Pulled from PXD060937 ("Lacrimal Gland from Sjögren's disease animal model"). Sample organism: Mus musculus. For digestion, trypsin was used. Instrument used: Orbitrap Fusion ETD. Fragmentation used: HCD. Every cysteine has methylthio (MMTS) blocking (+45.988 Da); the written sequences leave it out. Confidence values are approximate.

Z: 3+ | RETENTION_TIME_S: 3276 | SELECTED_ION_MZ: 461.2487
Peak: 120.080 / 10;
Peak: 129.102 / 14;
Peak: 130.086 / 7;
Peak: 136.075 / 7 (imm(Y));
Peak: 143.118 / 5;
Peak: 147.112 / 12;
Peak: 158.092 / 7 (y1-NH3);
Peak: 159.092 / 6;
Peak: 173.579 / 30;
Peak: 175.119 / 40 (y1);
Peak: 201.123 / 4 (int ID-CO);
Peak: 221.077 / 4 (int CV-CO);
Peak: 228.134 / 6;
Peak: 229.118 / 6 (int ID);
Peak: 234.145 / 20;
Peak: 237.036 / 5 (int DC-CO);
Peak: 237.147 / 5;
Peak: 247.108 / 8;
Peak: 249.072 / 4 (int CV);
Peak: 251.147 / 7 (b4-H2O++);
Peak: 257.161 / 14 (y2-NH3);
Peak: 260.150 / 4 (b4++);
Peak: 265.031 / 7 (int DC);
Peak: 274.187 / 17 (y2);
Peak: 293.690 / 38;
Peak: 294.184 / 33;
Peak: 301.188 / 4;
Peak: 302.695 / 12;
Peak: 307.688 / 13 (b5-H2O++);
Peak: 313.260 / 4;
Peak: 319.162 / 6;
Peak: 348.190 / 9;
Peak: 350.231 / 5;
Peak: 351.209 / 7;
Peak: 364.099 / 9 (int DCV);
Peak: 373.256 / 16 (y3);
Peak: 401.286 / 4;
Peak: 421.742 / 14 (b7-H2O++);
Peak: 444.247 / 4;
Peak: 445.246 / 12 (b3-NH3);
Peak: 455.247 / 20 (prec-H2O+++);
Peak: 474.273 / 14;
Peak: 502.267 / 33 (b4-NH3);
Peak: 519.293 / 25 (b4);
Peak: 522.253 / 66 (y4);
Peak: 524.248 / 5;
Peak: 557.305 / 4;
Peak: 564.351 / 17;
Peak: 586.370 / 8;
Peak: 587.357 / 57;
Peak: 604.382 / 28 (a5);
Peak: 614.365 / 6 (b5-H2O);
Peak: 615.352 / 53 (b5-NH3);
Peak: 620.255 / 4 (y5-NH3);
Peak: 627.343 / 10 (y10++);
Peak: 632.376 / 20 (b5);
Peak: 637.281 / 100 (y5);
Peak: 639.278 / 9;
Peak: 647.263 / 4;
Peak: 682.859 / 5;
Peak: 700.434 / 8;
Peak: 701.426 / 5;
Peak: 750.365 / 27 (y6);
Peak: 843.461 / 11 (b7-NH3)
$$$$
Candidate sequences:
- QYK(me3)GIIDCVVR	probable
Mods: trimethylation on K3 | Calculated mass: 1380.7258 Da | Matched intensity: 61% | Bonds covered: 8 of 10 | Measured neutral mass: 1380.724 Da